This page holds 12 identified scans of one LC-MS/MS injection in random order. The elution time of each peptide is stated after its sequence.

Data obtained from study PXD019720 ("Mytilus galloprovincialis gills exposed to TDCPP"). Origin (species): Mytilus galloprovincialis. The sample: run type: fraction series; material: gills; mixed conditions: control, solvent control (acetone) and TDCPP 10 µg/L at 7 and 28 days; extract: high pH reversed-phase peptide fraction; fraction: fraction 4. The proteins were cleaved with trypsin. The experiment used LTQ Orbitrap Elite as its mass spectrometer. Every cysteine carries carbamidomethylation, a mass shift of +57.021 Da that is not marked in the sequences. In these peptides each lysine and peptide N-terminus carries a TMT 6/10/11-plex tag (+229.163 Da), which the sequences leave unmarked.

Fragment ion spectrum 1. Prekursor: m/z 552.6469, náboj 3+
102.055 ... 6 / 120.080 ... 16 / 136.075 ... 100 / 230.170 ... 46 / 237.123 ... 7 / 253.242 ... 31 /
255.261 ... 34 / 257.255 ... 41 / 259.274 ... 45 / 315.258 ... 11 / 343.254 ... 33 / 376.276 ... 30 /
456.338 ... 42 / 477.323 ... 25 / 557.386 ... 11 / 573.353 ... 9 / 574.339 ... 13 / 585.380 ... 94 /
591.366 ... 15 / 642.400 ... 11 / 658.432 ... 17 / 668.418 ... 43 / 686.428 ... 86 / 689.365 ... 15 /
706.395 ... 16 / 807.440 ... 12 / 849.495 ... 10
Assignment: ILETYTDNTK
P(correct): 99%
Competing matches: none
Peak annotations: 376.276 = y1, 477.323 = y2, 591.366 = y3, 706.395 = y4, 807.440 = y5, 343.254 = b1, 456.338 = b2, 585.380 = b3, 686.428 = b4, 849.495 = b5, 573.353 = y3-H2O, 574.339 = y3-NH3, 689.365 = y4-NH3, 668.418 = b4-H2O, 315.258 = a1, 557.386 = a3, 658.432 = a4, 102.055 = imm(E), 136.075 = imm(Y), 230.170 = tag ion
RT (min): 119.6

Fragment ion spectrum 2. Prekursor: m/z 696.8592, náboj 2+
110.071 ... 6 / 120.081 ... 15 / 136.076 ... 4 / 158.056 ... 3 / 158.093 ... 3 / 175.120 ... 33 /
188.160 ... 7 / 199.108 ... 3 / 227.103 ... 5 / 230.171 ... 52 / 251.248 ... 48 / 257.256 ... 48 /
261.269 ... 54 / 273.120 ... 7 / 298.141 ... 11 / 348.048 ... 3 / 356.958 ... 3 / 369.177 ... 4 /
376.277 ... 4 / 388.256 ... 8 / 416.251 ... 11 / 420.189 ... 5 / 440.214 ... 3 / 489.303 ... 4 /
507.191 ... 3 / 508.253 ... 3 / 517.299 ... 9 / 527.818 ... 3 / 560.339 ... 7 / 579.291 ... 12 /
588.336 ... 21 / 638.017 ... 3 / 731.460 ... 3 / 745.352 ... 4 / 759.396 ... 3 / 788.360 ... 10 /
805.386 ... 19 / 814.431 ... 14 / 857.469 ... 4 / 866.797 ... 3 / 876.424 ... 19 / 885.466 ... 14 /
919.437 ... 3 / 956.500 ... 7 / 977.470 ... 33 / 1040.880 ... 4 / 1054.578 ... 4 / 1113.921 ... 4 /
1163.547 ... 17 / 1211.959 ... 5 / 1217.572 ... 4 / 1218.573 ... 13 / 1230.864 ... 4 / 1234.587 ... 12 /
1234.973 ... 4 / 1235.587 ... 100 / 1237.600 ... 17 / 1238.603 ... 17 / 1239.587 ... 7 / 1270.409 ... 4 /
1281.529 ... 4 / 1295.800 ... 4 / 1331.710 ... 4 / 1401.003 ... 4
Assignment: WTAPEAAFDR
P(correct): 99%
Competing matches: none
Peak annotations: 175.120 = y1, 508.253 = y4, 579.291 = y5, 805.386 = y7, 876.424 = y8, 977.470 = y9, 416.251 = b1, 517.299 = b2, 588.336 = b3, 814.431 = b5, 885.466 = b6, 956.500 = b7, 158.093 = y1-NH3, 273.120 = y2-NH3, 420.189 = y3-NH3, 788.360 = y7-NH3, 388.256 = a1, 489.303 = a2, 560.339 = a3, 857.469 = a6, 298.141 = internal APE, 369.177 = internal APEA, 120.081 = imm(F), 230.171 = tag ion
RT (min): 125.2

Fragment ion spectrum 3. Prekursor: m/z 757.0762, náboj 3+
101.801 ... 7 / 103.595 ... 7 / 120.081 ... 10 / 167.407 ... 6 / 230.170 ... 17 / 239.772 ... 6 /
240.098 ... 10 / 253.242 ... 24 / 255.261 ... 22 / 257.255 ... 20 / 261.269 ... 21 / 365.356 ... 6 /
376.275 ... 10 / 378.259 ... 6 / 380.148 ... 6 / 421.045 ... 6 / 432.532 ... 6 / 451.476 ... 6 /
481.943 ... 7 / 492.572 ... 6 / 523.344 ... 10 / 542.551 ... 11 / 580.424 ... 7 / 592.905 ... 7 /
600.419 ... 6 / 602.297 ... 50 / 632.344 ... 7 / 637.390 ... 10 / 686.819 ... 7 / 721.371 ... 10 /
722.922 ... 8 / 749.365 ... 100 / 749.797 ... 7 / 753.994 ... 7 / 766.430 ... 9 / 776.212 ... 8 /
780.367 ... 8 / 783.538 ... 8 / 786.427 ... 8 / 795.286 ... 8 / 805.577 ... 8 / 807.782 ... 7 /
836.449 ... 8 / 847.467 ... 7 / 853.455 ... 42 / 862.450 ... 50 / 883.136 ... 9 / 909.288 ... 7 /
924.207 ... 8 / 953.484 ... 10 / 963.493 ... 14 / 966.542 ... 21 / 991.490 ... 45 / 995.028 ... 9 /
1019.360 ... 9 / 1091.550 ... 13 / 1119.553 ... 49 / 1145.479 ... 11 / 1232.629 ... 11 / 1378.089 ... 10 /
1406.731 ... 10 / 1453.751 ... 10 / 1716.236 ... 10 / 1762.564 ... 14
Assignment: EDQFLEQLALSENFK
P(correct): 99%
Competing matches: none
Peak annotations: 376.275 = y1, 523.344 = y2, 637.390 = y3, 766.430 = y4, 853.455 = y5, 966.542 = y6, 602.297 = b3, 749.365 = b4, 862.450 = b5, 991.490 = b6, 1119.553 = b7, 1232.629 = b8, 721.371 = a4, 963.493 = a6, 1091.550 = a7, 120.081 = imm(F), 230.170 = tag ion
RT (min): 201.2

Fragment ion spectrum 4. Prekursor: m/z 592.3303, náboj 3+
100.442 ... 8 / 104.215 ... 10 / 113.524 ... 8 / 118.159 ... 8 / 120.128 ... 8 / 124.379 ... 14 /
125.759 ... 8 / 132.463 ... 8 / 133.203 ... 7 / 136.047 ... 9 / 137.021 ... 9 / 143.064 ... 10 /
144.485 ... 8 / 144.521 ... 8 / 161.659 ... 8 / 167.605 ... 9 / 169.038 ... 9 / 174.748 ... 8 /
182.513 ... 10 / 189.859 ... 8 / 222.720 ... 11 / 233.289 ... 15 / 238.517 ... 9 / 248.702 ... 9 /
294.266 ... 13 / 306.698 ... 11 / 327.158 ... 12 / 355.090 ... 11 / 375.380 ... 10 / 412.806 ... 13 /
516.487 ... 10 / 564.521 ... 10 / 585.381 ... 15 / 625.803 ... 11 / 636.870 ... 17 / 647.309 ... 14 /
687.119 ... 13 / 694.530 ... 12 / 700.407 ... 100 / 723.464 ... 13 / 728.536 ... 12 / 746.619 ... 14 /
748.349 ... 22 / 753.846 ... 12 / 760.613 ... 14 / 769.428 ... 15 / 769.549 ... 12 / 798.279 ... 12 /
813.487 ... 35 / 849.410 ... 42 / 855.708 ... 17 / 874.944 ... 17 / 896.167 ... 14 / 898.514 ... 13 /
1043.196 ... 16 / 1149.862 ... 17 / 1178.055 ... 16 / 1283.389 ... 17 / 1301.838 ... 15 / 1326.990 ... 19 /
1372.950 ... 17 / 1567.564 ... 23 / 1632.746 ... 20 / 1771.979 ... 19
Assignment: ELLDLITTEQQSR
P(correct): 99%
Competing matches: none
Peak annotations: 647.309 = y5, 748.349 = y6, 849.410 = y7, 585.381 = b3, 700.407 = b4, 813.487 = b5
RT (min): 173.8

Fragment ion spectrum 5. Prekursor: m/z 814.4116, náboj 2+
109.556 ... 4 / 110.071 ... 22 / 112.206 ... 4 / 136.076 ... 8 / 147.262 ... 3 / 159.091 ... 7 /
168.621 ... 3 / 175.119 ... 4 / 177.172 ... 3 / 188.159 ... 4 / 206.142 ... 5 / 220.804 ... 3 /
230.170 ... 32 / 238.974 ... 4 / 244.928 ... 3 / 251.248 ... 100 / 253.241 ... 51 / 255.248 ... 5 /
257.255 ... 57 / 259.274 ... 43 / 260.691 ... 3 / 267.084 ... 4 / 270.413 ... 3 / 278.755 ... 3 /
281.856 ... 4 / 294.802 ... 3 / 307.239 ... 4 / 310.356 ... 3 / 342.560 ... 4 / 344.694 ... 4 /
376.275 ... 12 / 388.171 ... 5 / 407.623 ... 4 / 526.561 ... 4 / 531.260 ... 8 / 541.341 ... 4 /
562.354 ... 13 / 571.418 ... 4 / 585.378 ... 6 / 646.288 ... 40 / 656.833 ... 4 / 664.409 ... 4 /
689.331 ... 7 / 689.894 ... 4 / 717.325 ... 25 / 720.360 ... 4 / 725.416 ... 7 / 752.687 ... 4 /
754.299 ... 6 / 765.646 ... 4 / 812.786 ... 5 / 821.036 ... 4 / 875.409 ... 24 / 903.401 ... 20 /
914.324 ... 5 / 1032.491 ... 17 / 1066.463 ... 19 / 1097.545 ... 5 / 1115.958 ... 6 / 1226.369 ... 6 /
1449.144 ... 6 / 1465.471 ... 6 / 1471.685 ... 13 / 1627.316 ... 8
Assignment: ADDDAWYWK
P(correct): 99%
Competing matches: none
Peak annotations: 376.275 = y1, 562.354 = y2, 725.416 = y3, 531.260 = b3, 646.288 = b4, 717.325 = b5, 903.401 = b6, 1066.463 = b7, 689.331 = a5, 875.409 = a6, 136.076 = imm(Y), 159.091 = imm(W), 230.170 = tag ion
RT (min): 148.5

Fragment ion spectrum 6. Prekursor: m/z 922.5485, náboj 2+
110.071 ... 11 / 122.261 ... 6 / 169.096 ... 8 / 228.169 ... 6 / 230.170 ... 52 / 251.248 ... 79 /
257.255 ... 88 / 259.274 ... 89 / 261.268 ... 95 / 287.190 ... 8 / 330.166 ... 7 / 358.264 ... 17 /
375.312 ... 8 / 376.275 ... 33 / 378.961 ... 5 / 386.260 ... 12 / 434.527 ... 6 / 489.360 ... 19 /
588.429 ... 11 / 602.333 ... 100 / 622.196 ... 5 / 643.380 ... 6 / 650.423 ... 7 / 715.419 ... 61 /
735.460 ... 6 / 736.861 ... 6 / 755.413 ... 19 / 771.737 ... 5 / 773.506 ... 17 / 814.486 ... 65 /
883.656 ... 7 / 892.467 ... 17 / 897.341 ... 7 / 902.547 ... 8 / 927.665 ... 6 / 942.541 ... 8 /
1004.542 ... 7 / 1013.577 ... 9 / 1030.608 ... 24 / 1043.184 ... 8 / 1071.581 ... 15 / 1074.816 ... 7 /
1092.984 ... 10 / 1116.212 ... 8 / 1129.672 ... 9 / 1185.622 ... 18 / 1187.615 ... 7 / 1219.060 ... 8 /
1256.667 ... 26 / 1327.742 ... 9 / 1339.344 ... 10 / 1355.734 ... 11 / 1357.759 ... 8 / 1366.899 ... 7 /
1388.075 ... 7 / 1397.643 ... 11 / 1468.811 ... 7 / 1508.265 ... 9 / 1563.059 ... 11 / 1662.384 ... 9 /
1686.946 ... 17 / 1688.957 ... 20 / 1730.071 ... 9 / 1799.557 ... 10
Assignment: GVTDLVQENAVLK
P(correct): 99%
Competing matches: none
Peak annotations: 376.275 = y1, 489.360 = y2, 588.429 = y3, 773.506 = y5, 902.547 = y6, 1030.608 = y7, 1129.672 = y8, 287.190 = b1, 386.260 = b2, 602.333 = b4, 715.419 = b5, 814.486 = b6, 942.541 = b7, 1071.581 = b8, 1185.622 = b9, 1256.667 = b10, 1355.734 = b11, 1468.811 = b12, 1013.577 = y7-NH3, 358.264 = a2, 1327.742 = a11, 330.166 = internal TDL, 230.170 = tag ion
RT (min): 145.8

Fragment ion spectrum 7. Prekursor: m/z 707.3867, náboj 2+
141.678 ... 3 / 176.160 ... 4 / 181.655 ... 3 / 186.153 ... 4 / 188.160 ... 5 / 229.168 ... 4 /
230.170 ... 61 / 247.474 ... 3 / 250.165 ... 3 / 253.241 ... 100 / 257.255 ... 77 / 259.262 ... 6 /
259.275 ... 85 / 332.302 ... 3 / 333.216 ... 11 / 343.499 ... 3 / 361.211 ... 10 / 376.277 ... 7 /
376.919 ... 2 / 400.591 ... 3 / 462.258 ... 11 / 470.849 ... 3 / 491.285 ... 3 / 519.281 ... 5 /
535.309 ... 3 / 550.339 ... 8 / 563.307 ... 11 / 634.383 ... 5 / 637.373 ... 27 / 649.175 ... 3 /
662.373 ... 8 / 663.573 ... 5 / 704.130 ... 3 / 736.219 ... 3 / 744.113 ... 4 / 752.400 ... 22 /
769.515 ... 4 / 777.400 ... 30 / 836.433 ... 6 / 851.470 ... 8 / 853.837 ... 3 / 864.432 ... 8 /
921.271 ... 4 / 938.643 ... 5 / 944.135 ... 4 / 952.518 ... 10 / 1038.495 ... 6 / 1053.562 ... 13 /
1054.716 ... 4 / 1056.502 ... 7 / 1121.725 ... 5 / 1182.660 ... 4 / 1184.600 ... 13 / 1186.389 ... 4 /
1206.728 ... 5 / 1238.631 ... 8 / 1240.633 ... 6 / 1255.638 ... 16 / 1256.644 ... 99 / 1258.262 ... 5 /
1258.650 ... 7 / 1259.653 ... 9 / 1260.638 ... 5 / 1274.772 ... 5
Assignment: MTTVDSSSK
P(correct): 99%
Competing matches: none
Peak annotations: 376.277 = y1, 550.339 = y3, 637.373 = y4, 752.400 = y5, 851.470 = y6, 952.518 = y7, 1053.562 = y8, 361.211 = b1, 462.258 = b2, 563.307 = b3, 662.373 = b4, 777.400 = b5, 864.432 = b6, 1038.495 = b8, 333.216 = a1, 535.309 = a3, 634.383 = a4, 836.433 = a6, 230.170 = tag ion
RT (min): 69.9

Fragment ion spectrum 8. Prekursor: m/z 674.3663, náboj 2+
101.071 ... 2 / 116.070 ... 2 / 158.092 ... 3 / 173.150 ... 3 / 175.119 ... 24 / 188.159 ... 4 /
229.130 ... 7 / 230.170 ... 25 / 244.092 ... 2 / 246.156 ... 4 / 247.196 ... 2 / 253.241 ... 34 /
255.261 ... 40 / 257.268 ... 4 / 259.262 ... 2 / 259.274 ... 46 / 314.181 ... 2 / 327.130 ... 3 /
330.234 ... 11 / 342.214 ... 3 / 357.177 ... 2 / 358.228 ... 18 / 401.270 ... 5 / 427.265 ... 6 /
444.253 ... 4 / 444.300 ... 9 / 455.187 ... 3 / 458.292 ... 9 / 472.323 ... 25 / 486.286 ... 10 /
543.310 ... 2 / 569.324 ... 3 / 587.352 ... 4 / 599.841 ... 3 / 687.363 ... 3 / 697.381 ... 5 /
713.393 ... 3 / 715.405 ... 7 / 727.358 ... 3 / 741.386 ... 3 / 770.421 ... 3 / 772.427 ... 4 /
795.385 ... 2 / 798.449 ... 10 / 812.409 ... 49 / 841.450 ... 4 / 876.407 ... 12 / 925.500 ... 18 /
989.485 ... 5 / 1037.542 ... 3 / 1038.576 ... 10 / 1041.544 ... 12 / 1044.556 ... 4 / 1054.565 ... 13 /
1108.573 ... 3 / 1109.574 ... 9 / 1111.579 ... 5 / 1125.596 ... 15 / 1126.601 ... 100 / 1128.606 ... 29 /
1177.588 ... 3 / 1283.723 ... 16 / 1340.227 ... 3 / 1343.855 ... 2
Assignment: QQM(+15.99)QDIIAR
P(correct): 99%
Competing matches: none
Peak annotations: 175.119 = y1, 246.156 = y2, 472.323 = y4, 587.352 = y5, 715.405 = y6, 358.228 = b1, 486.286 = b2, 876.407 = b5, 989.485 = b6, 158.092 = y1-NH3, 229.130 = y2-NH3, 342.214 = y3-NH3, 798.449 = y7-CH4SO, 569.324 = b3-CH4SO, 697.381 = b4-CH4SO, 812.409 = b5-CH4SO, 1038.576 = b7-CH4SO, 330.234 = a1, 458.292 = a2, 357.177 = internal QDI, 101.071 = imm(Q), 230.170 = tag ion
RT (min): 56.7

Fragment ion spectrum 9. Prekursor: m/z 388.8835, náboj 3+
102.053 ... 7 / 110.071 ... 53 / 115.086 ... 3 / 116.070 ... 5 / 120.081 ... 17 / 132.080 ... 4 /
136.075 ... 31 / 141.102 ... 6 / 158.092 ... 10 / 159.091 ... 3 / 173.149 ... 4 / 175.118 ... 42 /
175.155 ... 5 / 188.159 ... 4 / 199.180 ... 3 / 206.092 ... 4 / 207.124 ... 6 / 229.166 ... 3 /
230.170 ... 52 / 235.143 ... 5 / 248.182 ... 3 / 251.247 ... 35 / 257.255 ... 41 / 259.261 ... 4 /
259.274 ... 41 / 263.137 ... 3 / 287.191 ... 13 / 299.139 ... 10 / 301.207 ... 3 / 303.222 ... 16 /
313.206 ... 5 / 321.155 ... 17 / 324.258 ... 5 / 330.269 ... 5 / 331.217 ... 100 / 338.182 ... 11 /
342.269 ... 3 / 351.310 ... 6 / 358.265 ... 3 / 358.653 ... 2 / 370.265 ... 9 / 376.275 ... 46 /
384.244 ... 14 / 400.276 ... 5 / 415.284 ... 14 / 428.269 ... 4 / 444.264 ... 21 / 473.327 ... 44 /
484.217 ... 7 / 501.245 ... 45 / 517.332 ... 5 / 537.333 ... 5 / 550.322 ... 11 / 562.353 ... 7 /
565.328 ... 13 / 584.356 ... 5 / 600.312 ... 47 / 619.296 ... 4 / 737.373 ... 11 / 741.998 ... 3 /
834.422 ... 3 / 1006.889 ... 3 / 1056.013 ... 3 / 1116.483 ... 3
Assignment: TPHVYYR
P(correct): 99%
Competing matches: none
Peak annotations: 175.118 = y1, 338.182 = y2, 501.245 = y3, 600.312 = y4, 737.373 = y5, 834.422 = y6, 331.217 = b1, 428.269 = b2, 565.328 = b3, 158.092 = y1-NH3, 321.155 = y2-NH3, 484.217 = y3-NH3, 303.222 = a1, 400.276 = a2, 537.333 = a3, 235.143 = internal VY-CO, 263.137 = internal VY, 110.071 = imm(H), 136.075 = imm(Y), 230.170 = tag ion
RT (min): 46.5

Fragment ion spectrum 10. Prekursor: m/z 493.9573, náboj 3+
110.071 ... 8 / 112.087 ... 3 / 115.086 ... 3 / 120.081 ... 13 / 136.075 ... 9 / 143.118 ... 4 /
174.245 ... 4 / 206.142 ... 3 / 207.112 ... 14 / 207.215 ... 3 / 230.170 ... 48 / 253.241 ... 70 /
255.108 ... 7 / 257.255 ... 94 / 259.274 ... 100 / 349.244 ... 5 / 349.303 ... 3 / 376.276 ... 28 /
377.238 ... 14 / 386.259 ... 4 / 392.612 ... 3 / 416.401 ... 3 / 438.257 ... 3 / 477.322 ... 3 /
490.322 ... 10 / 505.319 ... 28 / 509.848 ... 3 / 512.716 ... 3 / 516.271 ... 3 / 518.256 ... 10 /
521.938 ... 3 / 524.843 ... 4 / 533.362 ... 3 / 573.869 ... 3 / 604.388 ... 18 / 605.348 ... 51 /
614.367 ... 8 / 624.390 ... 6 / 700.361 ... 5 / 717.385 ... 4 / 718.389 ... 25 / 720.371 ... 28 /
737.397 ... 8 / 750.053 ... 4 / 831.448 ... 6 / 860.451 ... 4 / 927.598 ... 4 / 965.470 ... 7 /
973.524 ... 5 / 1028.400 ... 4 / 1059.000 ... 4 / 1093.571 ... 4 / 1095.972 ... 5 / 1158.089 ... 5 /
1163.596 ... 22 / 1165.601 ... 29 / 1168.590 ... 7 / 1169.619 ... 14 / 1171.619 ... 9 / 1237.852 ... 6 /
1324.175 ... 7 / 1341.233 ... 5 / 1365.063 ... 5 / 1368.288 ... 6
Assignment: FIDDRVEK
P(correct): 99%
Competing matches: none
Peak annotations: 376.276 = y1, 505.319 = y2, 604.388 = y3, 438.257 = y5++, 377.238 = b1, 490.322 = b2, 605.348 = b3, 720.371 = b4, 973.524 = y6-NH3, 349.244 = a1, 112.087 = imm(R-NH3), 120.081 = imm(F), 230.170 = tag ion
RT (min): 92.8

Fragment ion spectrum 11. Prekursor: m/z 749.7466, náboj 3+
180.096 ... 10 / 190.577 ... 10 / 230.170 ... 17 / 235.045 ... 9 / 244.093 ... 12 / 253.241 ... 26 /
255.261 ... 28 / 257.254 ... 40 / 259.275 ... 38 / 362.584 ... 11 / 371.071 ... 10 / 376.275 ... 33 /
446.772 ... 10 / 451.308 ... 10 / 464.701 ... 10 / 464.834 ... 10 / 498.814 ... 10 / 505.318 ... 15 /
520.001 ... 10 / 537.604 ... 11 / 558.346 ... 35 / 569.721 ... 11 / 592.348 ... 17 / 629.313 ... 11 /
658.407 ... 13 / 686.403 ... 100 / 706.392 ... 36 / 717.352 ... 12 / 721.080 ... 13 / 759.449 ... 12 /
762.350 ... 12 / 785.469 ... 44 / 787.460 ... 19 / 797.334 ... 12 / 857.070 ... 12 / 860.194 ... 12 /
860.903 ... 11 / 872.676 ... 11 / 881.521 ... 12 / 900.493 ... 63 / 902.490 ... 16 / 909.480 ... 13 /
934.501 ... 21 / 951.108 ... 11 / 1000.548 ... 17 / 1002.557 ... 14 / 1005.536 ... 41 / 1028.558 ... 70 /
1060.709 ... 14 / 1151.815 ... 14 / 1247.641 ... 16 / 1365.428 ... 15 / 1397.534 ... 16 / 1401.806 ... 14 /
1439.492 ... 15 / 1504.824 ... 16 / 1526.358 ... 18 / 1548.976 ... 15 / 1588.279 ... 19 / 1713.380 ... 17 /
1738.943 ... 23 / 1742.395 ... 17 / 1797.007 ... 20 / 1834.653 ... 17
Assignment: SQLQVDQLTADLNSEK
P(correct): 99%
Competing matches: none
Peak annotations: 376.275 = y1, 505.318 = y2, 592.348 = y3, 706.392 = y4, 934.501 = y6, 1005.536 = y7, 558.346 = b3, 686.403 = b4, 785.469 = b5, 900.493 = b6, 1028.558 = b7, 658.407 = a4, 230.170 = tag ion
RT (min): 150.3

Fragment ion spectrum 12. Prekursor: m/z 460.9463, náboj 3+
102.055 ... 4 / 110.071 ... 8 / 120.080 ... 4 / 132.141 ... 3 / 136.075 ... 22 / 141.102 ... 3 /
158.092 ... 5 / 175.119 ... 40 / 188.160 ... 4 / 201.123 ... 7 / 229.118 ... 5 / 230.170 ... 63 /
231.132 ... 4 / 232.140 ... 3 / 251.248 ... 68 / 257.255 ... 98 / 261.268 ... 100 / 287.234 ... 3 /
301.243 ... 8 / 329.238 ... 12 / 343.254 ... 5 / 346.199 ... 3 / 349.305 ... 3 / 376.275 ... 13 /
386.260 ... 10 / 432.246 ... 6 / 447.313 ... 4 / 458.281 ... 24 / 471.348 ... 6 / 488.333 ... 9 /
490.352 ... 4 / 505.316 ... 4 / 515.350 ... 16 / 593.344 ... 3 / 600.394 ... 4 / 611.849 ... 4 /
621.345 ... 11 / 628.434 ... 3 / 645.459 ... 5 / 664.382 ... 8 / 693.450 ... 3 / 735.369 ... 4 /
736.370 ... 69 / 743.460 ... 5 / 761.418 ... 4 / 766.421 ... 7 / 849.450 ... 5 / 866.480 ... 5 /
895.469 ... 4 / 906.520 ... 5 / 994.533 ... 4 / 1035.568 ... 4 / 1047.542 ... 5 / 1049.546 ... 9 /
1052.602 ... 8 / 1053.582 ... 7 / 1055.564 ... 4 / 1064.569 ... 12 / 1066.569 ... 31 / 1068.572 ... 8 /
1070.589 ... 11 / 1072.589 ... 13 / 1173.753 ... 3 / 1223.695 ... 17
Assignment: VEYDIKR
P(correct): 98%
Competing matches: none
Peak annotations: 175.119 = y1, 645.459 = y3, 1052.602 = y6, 329.238 = b1, 458.281 = b2, 621.345 = b3, 736.370 = b4, 849.450 = b5, 158.092 = y1-NH3, 515.350 = y2-NH3, 628.434 = y3-NH3, 743.460 = y4-NH3, 906.520 = y5-NH3, 1035.568 = y6-NH3, 301.243 = a1, 593.344 = a3, 102.055 = imm(E), 136.075 = imm(Y), 230.170 = tag ion
RT (min): 77.0